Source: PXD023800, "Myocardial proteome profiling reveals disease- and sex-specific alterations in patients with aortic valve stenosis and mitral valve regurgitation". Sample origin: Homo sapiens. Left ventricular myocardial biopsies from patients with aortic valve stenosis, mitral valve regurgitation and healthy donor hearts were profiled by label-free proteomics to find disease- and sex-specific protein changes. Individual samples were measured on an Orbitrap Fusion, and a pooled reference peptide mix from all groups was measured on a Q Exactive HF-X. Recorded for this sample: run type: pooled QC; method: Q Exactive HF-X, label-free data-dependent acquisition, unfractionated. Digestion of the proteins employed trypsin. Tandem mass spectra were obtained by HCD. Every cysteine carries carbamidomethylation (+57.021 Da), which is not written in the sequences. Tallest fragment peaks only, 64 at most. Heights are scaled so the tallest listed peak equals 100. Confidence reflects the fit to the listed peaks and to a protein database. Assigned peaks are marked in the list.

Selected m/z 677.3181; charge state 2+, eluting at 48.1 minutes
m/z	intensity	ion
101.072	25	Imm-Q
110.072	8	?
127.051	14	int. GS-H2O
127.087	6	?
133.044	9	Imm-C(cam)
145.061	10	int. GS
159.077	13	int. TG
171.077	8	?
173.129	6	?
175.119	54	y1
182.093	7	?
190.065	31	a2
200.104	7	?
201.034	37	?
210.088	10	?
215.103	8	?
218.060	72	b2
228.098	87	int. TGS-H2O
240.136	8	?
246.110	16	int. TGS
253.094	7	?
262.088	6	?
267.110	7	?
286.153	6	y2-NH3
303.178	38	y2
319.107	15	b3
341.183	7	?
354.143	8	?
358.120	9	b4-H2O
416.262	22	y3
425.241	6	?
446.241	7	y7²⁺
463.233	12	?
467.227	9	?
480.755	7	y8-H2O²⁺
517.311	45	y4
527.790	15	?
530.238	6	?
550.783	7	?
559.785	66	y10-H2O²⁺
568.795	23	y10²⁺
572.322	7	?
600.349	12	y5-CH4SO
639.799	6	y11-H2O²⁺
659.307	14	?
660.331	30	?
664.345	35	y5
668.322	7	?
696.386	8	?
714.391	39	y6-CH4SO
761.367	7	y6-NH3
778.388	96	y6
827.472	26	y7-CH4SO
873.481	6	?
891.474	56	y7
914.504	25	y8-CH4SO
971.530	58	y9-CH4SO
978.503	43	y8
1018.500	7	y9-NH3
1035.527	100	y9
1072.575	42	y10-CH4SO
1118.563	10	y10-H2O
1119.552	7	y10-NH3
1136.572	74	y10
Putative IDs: {"GCTGSLNM(+15.99)TLQR": "99%"}
Molecular formula: C52H92N18O20S2
Error: +2.9 ppm
Backbone bonds with an ion: 10 of 11
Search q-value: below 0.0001
Source protein: PDZ and LIM domain protein 5 (PDLIM5, Q96HC4)
Taxon: Homo sapiens
Neutral mass: 1352.622 Da
Order not shown by the fragments: G1-C2